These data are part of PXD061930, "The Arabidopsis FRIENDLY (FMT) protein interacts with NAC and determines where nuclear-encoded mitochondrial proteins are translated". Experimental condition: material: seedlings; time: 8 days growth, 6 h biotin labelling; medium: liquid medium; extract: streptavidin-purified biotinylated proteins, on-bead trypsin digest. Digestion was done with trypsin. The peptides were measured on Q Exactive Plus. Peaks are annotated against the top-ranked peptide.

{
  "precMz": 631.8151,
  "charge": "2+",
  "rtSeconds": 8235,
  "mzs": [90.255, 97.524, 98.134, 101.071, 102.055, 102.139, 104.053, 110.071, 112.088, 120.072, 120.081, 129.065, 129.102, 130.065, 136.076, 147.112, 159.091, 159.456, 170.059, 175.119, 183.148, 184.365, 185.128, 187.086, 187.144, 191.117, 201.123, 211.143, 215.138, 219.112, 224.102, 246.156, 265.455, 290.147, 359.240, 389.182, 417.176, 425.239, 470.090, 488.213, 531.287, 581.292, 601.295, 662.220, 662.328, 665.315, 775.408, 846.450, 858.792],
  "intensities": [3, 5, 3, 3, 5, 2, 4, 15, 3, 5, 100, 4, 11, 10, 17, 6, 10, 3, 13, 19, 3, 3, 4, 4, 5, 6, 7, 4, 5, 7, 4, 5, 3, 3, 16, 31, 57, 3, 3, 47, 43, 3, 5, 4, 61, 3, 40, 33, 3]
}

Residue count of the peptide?
12 residues long.

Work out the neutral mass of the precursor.
From (m/z − 1.00728) × 2 we get 1261.616 Da.

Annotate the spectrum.
175.119 y1; 246.156 y2; 359.240 y3; 531.287 y5; 662.328 y6; 775.408 y7; 846.450 y8; 417.176 b4; 488.213 b5; 601.295 b6; 389.182 a4; 185.128 int AL; 191.117 int AF-CO; 219.112 int AF; 290.147 int AFA; 101.071 imm Q; 104.053 imm M; 112.088 imm R-NH3; 120.081 imm F

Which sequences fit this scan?
[Gln->pyro-Glu]-QSAFALMGDLAR
Conf.: very strong

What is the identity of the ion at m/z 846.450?
Identity of m/z 846.450: y8 - the last 8 residues (ALMGDLAR), charge 1+.